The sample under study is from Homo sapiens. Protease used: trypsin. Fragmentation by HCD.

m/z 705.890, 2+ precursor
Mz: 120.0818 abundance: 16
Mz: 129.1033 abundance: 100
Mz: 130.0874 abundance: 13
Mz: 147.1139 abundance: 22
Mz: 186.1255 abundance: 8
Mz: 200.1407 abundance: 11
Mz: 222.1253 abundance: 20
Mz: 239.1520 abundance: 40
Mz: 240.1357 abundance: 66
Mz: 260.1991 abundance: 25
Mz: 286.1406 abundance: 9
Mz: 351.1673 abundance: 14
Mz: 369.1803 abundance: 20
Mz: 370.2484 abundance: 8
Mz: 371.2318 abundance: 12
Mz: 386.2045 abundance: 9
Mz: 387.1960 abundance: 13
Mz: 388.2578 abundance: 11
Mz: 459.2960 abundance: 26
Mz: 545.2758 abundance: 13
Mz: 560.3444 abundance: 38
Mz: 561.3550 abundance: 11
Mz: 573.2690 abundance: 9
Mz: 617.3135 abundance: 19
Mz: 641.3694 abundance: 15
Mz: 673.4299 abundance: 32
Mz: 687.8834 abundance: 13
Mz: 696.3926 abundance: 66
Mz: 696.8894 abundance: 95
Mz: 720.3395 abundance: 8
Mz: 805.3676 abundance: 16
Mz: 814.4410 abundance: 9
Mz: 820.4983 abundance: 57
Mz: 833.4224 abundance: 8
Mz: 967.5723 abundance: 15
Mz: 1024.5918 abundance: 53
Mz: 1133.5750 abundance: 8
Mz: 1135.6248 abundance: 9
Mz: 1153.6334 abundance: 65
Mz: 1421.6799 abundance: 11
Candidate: Q(deam)KEGFFLTAQLK - 0.99
Protein: Thrombospondin-2 (THBS2, P35442); Position in protein: 80-91; Order not fixed by the main ion series: none
Explained peaks:
ion	m/z
y1	147.1139
y2	260.1991
y3	388.2578
y4	459.2960
y5	560.3444
y6	673.4299
y7	820.4983
y8	967.5723
y9	1024.5918
y10	1153.6334
y11^2	641.3694
y1-18	129.1033
y1-17	130.0874
y3-18	370.2484
y3-17	371.2318
y10-18	1135.6248
b2-18	240.1357
b3-18	369.1803
b5-18	573.2690
b6-18	720.3395
b7-18	833.4224
b10-18	1133.5750
precursor-18^2	696.8894
imm F	120.0818